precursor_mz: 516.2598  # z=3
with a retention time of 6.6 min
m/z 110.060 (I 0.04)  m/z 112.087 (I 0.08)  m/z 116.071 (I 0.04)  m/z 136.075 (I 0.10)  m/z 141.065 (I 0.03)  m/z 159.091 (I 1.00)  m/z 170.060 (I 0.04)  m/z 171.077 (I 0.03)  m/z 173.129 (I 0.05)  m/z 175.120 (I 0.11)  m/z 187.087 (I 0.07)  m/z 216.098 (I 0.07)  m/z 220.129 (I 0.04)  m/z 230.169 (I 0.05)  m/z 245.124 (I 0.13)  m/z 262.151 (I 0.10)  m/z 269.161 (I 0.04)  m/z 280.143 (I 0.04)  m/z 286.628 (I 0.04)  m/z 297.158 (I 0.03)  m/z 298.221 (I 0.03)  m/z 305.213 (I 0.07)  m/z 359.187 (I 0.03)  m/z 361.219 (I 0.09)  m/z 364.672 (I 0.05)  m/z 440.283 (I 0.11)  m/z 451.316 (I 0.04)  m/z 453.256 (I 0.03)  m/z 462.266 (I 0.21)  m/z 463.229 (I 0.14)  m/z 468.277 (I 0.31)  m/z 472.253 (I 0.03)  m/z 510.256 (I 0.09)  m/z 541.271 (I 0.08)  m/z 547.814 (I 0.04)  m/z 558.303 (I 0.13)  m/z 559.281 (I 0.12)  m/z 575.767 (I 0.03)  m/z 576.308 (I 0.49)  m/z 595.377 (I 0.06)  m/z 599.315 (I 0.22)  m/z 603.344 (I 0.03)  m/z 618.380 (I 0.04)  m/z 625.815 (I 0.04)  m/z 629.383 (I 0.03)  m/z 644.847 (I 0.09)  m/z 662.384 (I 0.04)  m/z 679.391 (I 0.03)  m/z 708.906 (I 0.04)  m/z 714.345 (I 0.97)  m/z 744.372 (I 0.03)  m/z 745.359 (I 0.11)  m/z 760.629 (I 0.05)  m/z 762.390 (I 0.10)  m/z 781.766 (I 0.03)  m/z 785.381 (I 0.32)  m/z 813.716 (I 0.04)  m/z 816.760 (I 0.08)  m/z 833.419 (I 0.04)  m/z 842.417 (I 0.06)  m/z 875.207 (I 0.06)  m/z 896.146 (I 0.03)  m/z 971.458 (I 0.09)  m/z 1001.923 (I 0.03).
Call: [TMTpro]-YMDAWNTVSR
Est. probability: 99%
Alternative assignments: n/a
Modified residues: a TMTpro tag on the N-terminus
Elemental formula: C62[13C]7H104N16[15N]2O20S
Calculated mass: 1545.7571 Da
Precursor error: +0.3 ppm
Matched intensity: 74%
Backbone bonds with an ion: 9 of 9
From protein: Mitochondrial import inner membrane translocase subunit Tim13 (TIMM13, Q9Y5L4)
Protein positions: 73-82
Stretches of unproven order: none
Fragment assignments: 175.120 y1; 262.151 y2; 361.219 y3; 462.266 y4; 576.308 y5; 762.390 y6; 833.419 y7; 468.277 b1; 599.315 b2; 714.345 b3; 785.381 b4; 971.458 b5; 245.124 y2-NH3; 558.303 y5-H2O; 559.281 y5-NH3; 280.143 y5-NH3++; 744.372 y6-H2O; 745.359 y6-NH3; 440.283 a1; 510.256 precursor-H2O+++; 216.098 NT internal; 112.087 imm(R-NH3); 136.075 imm(Y); 159.091 imm(W); 305.213 cleaved tag

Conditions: Sample from Homo sapiens. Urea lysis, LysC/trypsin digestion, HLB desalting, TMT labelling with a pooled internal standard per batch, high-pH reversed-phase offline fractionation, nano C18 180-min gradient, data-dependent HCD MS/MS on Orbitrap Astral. Conditions of this sample: run type: fraction series; material: spinal cord tissue; extract: high-pH reversed-phase peptide fraction; fraction: 87. Cleavage enzyme: trypsin. Acquisition details: instrument Orbitrap Astral, fragmentation HCD.